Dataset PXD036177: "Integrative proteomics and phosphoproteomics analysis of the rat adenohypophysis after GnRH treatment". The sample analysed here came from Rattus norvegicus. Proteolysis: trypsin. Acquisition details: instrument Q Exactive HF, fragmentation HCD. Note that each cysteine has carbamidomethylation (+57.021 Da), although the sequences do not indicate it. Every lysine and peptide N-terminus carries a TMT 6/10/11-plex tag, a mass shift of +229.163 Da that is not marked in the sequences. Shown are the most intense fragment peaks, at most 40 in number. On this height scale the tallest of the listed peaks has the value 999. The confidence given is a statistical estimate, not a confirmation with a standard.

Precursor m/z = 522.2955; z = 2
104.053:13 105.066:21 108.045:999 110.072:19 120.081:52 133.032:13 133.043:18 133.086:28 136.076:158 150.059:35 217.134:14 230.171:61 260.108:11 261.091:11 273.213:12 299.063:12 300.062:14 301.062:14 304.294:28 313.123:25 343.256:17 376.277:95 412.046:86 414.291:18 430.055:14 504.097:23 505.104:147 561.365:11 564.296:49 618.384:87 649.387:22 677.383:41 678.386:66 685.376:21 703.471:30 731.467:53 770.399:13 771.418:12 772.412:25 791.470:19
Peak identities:
- 150.059: y1+ +M
- 313.123: y2+ +Y
- 414.291: b2+ +AL
- 561.365: b3+ +F
- 618.384: b4+ +G
- 731.467: b5+ +L
- 273.213: a1+
- 703.471: a5+
- 104.053: immonium M
- 120.081: immonium F
- 136.076: immonium Y
- 230.171: tag ion
Sequence: ALFGLYM
Confidence: 0.75
Could also be: something unlisted [0.25]
Neutral mass: 1042.576 Da